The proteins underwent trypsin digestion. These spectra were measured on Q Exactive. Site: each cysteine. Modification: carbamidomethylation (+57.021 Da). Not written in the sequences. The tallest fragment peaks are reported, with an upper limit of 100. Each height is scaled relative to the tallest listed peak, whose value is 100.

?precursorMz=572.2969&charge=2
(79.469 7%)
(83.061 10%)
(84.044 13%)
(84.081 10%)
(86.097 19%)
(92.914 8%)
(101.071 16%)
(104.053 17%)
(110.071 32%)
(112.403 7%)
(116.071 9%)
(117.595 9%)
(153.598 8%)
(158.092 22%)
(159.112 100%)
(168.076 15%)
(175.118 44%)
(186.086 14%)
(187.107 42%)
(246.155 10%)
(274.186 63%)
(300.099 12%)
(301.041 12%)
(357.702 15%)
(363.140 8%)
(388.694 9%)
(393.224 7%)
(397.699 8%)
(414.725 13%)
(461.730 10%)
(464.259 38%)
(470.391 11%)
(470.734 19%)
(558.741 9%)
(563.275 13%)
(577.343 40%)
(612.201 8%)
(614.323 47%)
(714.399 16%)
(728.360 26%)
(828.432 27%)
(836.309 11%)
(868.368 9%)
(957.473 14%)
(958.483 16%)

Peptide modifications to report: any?
No, nothing to report.

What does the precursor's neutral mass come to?
1142.579 Da, i.e. (m/z − 1.00728) × 2.

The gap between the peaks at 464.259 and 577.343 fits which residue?
The separation is 113.084, consistent with leucine or isoleucine (L/I) at residue mass 113.084.

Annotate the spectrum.
175.12 y1, 246.16 y2, 393.22 y3, 464.26 y4, 577.34 y5, 714.40 y6, 357.70 y6^2, 828.43 y7, 414.73 y7^2, 957.47 y8, 187.11 b2, 158.09 y1-NH3, 470.73 y8-NH3^2, 159.11 a2, 84.04 Imm-E-H2O, 86.10 Imm-L/I, 110.07 Imm-H, 958.48 y8 13C

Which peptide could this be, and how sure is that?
{"SVENHLAFAR": "99%"}